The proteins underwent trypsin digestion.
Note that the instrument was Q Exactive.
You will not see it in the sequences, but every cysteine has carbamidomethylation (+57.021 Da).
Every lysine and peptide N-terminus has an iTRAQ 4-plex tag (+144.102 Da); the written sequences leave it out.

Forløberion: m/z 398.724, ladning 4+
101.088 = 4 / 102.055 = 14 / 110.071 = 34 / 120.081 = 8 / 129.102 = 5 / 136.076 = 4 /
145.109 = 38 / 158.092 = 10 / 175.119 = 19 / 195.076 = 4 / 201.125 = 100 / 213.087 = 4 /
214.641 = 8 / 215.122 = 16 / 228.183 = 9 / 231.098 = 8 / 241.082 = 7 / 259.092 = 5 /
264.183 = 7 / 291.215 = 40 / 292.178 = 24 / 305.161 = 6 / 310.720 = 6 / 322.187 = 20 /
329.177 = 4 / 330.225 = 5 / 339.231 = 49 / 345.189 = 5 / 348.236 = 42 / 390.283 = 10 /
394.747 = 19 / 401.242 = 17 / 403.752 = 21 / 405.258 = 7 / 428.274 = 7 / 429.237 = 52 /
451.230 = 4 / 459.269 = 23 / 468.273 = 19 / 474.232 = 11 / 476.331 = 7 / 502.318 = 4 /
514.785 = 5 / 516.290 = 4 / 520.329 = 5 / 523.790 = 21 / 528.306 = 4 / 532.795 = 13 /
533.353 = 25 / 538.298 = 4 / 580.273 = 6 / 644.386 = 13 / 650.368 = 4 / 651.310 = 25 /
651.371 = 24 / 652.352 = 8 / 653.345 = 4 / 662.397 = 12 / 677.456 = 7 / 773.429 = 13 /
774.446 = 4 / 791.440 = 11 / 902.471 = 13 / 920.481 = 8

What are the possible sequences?
1) FHVEEEGKGK (confidence 99%)

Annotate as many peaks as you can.
| m/z | ion |
|---|---|
| 102.055 | imm E |
| 110.071 | imm H |
| 120.081 | imm F |
| 145.109 | tag ion |
| 215.122 | b2++ |
| 231.098 | internal-EE-CO |
| 241.082 | internal-EE-H2O |
| 259.092 | internal-EE |
| 264.183 | a1 |
| 291.215 | y1 |
| 292.178 | b1 |
| 310.720 | y3++ |
| 329.177 | b4++ |
| 330.225 | y2-H2O |
| 339.231 | y4++ |
| 348.236 | y2 |
| 394.747 | y5-H2O++ |
| 401.242 | a2 |
| 403.752 | y5++ |
| 429.237 | b2 |
| 459.269 | y6-H2O++ |
| 468.273 | y6++ |
| 516.290 | internal-EGKG |
| 523.790 | y7-H2O++ |
| 528.306 | b3 |
| 532.795 | y7++ |
| 677.456 | y4 |

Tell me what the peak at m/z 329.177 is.
Ion b4++ is the peak at m/z 329.177: the first 4 residues (FHVE), charge 2+.

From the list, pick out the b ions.
b1, b2, b3 and b4.

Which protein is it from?
Phosphoglycerate kinase 1 (Pgk1, P09411), residues 124 to 133; it is shared, with other genes numbering 1.

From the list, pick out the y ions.
y1, y2, y3, y4, y5, y6 and y7.